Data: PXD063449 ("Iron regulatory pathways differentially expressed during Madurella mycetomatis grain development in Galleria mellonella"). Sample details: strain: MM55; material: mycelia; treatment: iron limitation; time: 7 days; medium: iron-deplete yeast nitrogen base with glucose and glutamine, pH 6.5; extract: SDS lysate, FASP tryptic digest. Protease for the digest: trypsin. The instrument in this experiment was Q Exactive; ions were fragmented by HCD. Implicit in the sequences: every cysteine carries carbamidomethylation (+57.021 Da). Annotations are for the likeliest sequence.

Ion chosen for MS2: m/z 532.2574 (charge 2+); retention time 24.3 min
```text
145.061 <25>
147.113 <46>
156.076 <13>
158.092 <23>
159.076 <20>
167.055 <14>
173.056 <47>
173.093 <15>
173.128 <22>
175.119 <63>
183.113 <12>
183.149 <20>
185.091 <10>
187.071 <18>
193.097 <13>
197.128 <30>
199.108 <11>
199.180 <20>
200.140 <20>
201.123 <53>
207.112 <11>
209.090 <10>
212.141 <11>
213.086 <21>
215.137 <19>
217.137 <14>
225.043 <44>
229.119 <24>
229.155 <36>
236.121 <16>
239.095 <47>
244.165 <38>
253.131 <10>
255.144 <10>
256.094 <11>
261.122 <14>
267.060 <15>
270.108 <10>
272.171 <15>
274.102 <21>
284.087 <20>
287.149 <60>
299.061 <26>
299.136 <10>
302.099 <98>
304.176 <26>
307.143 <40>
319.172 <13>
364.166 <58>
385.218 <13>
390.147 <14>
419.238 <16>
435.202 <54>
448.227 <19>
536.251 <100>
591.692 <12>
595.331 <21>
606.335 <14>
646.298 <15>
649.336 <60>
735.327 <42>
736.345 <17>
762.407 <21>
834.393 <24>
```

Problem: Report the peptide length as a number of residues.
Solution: 10 residues.

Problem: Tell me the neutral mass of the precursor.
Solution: 1062.500 Da; that is (m/z − 1.00728) times 2.

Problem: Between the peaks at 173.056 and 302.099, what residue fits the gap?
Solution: The observed gap, 129.043, agrees with the residue mass of glutamate (E), 129.043.

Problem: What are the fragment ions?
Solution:
147.11 → y1 +K
307.14 → y2 +C
364.17 → y3 +G
435.20 → y4 +A
536.25 → y5 +T
649.34 → y6 +I
173.06 → b2 +DG
302.10 → b3 +E
284.09 → b3-18
145.06 → a2
274.10 → a3
390.15 → internal TAGC

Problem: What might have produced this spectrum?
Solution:
1. DGEIITAGCK (99%)

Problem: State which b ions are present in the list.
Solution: b2 and b3.

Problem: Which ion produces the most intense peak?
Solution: m/z 536.251 is identified as y5, representing the last 5 residues (TAGCK), charge 1+.

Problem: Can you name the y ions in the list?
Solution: y1, y2, y3, y4, y5 and y6.